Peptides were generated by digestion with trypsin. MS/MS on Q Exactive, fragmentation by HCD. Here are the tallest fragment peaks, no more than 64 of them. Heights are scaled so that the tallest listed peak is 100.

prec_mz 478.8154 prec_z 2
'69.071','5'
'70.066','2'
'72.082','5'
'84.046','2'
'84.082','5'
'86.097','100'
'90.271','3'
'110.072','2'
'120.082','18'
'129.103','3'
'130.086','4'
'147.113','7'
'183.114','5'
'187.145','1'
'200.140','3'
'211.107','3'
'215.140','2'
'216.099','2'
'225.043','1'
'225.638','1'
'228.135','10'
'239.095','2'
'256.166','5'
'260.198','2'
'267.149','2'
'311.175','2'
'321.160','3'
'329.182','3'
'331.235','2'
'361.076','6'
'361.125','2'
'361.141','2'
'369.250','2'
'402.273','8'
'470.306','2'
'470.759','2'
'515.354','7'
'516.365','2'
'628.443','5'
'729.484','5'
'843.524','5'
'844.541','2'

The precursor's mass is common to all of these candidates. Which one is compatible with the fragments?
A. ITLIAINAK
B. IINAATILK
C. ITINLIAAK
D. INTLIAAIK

D. How many b and y ions match? 3 for A, 3 for B, 5 for C and 10 for D.

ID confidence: high
Peak annotations: 147.113 (y1); 260.198 (y2); 331.235 (y3); 402.273 (y4); 515.354 (y5); 628.443 (y6); 729.484 (y7); 843.524 (y8); 228.135 (b2); 329.182 (b3); 129.103 (y1-H2O); 130.086 (y1-NH3); 211.107 (b2-NH3); 311.175 (b3-H2O); 200.140 (a2); 470.306 (parent-NH3^2+); 187.145 (int TL-CO); 215.140 (int TL); 216.099 (int NT); 256.166 (int IAA); 369.250 (int LIAA); 84.082 (imm(K-NH3)); 86.097 (imm(L/I))